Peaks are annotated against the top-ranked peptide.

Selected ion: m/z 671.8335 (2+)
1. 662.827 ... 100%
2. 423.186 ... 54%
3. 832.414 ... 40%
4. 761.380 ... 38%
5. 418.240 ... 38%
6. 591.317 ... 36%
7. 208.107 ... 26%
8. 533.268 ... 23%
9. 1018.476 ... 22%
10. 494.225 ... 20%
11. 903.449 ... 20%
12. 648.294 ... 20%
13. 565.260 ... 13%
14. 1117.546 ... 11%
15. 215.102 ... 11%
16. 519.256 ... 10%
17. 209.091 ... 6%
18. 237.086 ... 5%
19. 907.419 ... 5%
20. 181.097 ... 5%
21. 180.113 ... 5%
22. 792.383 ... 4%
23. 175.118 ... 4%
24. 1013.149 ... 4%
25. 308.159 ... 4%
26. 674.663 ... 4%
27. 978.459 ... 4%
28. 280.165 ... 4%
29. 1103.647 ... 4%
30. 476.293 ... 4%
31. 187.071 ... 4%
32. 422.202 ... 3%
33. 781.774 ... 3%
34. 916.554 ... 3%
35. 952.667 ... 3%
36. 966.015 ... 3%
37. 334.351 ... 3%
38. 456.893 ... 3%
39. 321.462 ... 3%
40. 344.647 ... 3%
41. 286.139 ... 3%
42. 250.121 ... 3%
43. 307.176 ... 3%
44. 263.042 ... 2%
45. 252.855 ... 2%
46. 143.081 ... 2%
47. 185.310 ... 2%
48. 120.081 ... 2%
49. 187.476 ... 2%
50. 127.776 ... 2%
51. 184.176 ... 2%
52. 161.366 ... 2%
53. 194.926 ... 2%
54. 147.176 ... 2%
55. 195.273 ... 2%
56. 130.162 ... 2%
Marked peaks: 175.118 is y1, 418.240 is y4, 533.268 is y5, 648.294 is y6, 761.380 is y7, 832.414 is y8, 903.449 is y9, 1018.476 is y10, 1117.546 is y11, 208.107 is b2-H2O, 209.091 is b2-NH3, 307.176 is b3-H2O, 308.159 is b3-NH3, 422.202 is b4-H2O, 423.186 is b4-NH3, 494.225 is b5-NH3, 565.260 is b6-NH3, 792.383 is b8-H2O, 907.419 is b9-H2O, 978.459 is b10-H2O, 662.827 is prec-H2O^2, 143.081 is int(AA), 187.071 is int(DA), 215.102 is int(VD), 286.139 is int(VDA)
Sequences that fit:
  QPVDAALDDAATR, 0.99
PTMs: none; Elemental formula: C55H91N17O22; Calculated mass: 1341.6525 Da; Backbone bonds with an ion: 9 of 12; Order not shown by the fragments: Q1-P2, A10-T12

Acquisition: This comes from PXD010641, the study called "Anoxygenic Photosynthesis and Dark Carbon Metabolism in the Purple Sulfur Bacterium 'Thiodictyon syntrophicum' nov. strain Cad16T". The analysed material came from Candidatus Thiodictyon syntrophicum str. Cad16. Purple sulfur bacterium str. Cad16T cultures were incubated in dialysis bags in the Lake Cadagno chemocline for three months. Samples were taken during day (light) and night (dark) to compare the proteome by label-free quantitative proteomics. Conditions of this sample: strain: Cad16T; genome: GCA_002813775.1; material: cells from in situ dialysis bag culture; medium: autotrophic Pfennig's medium II; setting: Lake Cadagno chemocline, in situ. The peptides come from proteins digested with trypsin. The fragmentation method was HCD, and the measurements were made on Q Exactive.